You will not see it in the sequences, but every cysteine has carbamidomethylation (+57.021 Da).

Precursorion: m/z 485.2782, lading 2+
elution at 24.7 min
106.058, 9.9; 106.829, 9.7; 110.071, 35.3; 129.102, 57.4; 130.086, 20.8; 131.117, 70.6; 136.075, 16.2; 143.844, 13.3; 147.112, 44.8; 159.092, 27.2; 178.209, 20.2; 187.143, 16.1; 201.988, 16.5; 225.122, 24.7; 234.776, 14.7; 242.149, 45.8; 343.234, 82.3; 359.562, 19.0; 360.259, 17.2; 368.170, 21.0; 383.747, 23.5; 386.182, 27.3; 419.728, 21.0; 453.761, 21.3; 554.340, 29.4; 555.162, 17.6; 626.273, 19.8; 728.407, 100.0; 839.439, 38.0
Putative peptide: LQFTHPVK (very likely)
PTMs: none
Monoisotopic mass: 968.5444 Da
Precursor mass error: -2.6 ppm
Matched intensity: 59%
Backbone bonds with an ion: 3 of 7
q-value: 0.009
Protein: Methyltransferase (Fjoh_0447, A5FMT2)
Protein's organism: Flavobacterium johnsoniae
Peak labels: 147.112 = y(1) | 343.234 = y(3) | 728.407 = y(6) | 242.149 = b(2) | 129.102 = y(1)-H2O | 130.086 = y(1)-NH3 | 839.439 = y(7)-NH3 | 419.728 = y(7)-H2O^2 | 225.122 = b(2)-NH3 | 368.170 = FTH-H2O internal | 386.182 = FTH internal | 110.071 = immonium H

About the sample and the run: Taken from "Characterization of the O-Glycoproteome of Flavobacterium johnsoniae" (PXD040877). The biological source of the sample is Flavobacterium johnsoniae UW101. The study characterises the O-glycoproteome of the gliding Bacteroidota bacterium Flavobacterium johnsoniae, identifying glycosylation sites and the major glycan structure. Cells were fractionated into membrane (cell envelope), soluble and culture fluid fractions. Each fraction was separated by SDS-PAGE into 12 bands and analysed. Conditions of this sample: strain: UW101; extract: SDS-PAGE gel bands, trypsin digest. Proteolysis: trypsin. Instrument = Orbitrap Fusion Lumos.